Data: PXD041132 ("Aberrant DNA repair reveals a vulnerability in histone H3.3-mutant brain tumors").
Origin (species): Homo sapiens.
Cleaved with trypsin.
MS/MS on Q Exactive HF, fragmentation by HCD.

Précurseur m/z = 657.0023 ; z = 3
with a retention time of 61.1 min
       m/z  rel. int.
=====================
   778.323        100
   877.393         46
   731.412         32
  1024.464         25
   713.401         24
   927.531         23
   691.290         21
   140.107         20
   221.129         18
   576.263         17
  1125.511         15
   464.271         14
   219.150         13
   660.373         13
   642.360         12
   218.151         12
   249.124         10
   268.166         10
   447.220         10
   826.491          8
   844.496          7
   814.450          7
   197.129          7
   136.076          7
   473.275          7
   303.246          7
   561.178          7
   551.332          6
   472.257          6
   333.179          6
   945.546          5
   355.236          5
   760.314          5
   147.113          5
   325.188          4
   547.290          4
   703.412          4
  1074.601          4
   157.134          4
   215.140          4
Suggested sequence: FGTK[Propionyl]GLAITFVSDENDAK - 80%
Measured neutral mass: 1967.985 Da
Assigned peaks:
y1: 147.113
int. IT-H2O: 197.129
int. IT: 215.140
y2: 218.151
int. TF-CO: 221.129
int. TF: 249.124
y3: 333.179
int. K[Propionyl]GL: 355.236
y4: 447.220
b9-H2O^2: 464.271
b4-H2O: 472.257
b9^2: 473.275
b5: 547.290
y5: 576.263
b6-H2O: 642.360
b6: 660.373
y6: 691.290
a7: 703.412
b7-H2O: 713.401
b7: 731.412
y7-H2O: 760.314
y7: 778.323
b8-H2O: 826.491
b8: 844.496
y8: 877.393
b9-H2O: 927.531
b9: 945.546
y9: 1024.464
b10-H2O: 1074.601
y10: 1125.511